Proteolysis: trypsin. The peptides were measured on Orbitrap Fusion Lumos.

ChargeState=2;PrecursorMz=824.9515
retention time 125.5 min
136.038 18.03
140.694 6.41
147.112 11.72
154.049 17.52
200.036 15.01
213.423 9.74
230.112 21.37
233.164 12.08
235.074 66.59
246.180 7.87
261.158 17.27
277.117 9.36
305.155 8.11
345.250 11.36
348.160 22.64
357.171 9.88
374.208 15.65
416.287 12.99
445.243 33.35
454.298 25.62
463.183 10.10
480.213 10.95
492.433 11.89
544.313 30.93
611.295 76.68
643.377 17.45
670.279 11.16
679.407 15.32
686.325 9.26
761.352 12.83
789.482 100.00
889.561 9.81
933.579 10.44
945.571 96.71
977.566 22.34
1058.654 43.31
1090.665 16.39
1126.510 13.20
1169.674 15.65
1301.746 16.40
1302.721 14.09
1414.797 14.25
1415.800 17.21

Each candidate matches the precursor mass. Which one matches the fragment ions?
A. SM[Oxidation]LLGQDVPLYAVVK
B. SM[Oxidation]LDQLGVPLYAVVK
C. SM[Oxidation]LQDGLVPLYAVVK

B = SM[Oxidation]LDQLGVPLYAVVK. b and y ions matched in the spectrum: 9 for A, 12 for B and 10 for C.

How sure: 0.99
Ions assigned:
ion	m/z
y1	147.112
b2	235.074
y2	246.180
y3	345.250
b3	348.160
int PLY	374.208
y4	416.287
int PLYA	445.243
b4	463.183
int PLYAV	544.313
int PLYAVV	643.377
b6-H2O	686.325
b7	761.352
y7	789.482
y9	945.571
y10	1058.654
y11-NH3	1169.674
y12	1301.746